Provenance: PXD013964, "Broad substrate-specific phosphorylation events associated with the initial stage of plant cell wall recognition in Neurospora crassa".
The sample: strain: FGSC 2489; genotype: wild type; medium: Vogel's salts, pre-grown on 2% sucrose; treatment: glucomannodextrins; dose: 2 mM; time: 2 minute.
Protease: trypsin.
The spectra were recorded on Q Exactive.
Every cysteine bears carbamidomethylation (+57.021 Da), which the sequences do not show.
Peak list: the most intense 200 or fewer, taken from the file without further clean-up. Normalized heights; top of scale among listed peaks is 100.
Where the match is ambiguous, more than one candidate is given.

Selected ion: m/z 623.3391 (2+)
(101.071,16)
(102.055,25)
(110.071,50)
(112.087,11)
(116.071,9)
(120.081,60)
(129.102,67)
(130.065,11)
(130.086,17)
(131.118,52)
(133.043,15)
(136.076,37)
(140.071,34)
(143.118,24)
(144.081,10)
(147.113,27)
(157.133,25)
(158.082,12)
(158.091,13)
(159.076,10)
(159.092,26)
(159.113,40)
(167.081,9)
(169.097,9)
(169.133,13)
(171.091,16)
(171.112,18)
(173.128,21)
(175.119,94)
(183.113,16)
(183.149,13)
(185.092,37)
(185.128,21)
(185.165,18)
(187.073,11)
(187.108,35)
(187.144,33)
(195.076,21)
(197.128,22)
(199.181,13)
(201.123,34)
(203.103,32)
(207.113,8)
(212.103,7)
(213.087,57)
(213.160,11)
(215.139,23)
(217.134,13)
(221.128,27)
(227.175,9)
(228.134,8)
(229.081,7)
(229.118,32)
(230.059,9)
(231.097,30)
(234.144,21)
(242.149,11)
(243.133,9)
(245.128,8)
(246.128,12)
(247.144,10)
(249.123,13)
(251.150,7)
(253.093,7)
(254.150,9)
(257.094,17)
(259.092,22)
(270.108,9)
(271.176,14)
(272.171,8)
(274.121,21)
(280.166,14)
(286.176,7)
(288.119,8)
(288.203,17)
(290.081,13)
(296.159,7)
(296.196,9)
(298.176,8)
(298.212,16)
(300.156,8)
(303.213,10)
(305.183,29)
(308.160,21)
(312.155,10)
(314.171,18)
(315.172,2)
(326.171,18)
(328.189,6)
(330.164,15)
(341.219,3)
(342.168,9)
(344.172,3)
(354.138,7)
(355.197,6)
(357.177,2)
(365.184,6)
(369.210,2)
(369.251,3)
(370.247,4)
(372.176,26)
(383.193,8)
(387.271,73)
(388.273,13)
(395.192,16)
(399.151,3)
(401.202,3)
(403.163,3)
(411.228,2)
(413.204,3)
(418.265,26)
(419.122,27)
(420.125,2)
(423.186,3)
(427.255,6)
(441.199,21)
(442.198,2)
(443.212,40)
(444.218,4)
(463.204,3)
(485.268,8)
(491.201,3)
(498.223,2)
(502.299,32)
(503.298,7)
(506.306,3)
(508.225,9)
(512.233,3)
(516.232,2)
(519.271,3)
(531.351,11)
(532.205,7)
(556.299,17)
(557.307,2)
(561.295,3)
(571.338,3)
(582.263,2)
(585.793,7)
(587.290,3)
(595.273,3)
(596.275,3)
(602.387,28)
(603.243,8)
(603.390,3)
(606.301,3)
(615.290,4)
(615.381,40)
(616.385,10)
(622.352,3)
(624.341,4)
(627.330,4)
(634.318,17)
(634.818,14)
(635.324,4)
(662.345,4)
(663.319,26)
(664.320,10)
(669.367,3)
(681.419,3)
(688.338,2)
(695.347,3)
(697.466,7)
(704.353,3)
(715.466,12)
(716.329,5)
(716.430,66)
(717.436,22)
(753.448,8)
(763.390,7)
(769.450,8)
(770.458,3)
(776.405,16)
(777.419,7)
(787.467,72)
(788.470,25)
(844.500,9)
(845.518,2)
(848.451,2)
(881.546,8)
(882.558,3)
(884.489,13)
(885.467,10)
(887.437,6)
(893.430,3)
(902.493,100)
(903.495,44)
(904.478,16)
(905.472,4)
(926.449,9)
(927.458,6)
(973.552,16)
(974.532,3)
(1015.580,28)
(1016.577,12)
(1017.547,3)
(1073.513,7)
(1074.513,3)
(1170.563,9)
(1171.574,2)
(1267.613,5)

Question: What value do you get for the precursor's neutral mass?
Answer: That works out to 1244.664 Da: (m/z − 1.00728) × 2.

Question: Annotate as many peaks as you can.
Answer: 175.119 -> y1 +R | 288.203 -> y2 +L | 387.271 -> y3 +V | 502.299 -> y4 +D | 615.381 -> y5 +L | 716.430 -> y6 +T | 787.467 -> y7 +A | 902.493 -> y8 +D | 1015.580 -> y9 +I | 231.097 -> b2 +ET | 158.091 -> y1-NH3 | 271.176 -> y2-NH3 | 370.247 -> y3-NH3 | 485.268 -> y4-NH3 | 769.450 -> y7-H2O | 884.489 -> y8-H2O | 885.467 -> y8-NH3 | 213.087 -> b2-H2O | 326.171 -> b3-H2O | 441.199 -> b4-H2O | 512.233 -> b5-H2O | 102.055 -> a1 | 203.103 -> a2 | 270.108 -> DAT-H2O internal | 286.176 -> ATL internal | 288.119 -> DAT internal | 300.156 -> IDA internal | 312.155 -> TID-H2O internal | 328.189 -> LDV internal | 330.164 -> TID internal | 401.202 -> TIDA internal | 112.087 -> imm. R-NH3 | 388.273 -> y3 isotope | 442.198 -> b4-H2O isotope | 503.298 -> y4 isotope | 616.385 -> y5 isotope | 717.436 -> y6 isotope | 770.458 -> y7-H2O isotope | 788.470 -> y7 isotope | 903.495 -> y8 isotope | 1016.577 -> y9 isotope

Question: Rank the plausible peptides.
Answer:
1. ETIDATLDVLR - confident

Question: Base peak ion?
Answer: Ion y8 is the peak at m/z 902.493: the last 8 residues (DATLDVLR), charge 1+.

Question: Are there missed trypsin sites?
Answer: None were missed.

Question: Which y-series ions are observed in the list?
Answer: y1, y2, y3, y4, y5, y6, y7, y8 and y9.

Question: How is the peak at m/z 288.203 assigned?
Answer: You are looking at y2 at m/z 288.203, which corresponds to the last 2 residues (LR), charge 1+.